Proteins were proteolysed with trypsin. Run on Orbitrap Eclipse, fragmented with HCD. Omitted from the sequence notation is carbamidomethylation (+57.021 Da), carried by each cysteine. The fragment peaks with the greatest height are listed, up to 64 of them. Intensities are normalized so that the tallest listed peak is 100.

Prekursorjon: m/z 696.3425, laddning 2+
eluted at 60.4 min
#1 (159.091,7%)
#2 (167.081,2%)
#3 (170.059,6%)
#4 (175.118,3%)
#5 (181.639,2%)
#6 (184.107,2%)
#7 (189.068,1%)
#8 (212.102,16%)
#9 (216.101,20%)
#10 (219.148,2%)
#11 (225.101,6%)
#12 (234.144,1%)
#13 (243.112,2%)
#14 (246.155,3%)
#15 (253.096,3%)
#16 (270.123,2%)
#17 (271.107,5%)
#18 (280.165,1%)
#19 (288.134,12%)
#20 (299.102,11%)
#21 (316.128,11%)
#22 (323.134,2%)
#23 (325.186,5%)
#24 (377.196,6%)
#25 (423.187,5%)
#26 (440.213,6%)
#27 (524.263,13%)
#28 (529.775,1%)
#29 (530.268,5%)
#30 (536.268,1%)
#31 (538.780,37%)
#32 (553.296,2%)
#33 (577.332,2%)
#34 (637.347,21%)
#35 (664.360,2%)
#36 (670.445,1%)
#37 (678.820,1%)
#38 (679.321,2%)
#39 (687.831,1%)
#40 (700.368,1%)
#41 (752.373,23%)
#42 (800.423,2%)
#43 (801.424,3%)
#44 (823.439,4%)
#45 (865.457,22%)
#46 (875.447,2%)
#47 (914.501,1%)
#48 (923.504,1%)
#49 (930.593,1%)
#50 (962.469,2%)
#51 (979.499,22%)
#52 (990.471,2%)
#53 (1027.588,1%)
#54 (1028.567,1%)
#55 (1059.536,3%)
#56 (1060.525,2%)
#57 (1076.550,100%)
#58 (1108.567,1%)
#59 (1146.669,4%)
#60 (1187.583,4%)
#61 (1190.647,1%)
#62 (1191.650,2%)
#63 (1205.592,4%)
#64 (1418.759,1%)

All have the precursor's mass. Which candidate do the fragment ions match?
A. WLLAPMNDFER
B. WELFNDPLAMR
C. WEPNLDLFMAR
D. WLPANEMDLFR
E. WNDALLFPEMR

C = WEPNLDLFMAR.

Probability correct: 0.99
Peak assignments: 1076.550 -> y9, 538.780 -> y9++, 752.373 -> y6, 865.457 -> y7, 979.499 -> y8, 637.347 -> y5, 212.102 -> int PN, 524.263 -> y4, 288.134 -> a2, 316.128 -> b2, 159.091 -> immonium W, 440.213 -> int PNLD, 377.196 -> y3, 325.186 -> int PNL, 530.268 -> y9-NH3++, 1205.592 -> y10, 1187.583 -> y10-H2O, 175.118 -> y1, 246.155 -> y2, 184.107 -> int PN-CO, 553.296 -> int PNLDL, 962.469 -> y8-NH3, 700.368 -> int PNLDLF, 529.775 -> y9-H2O++, 687.831 -> prec-NH3++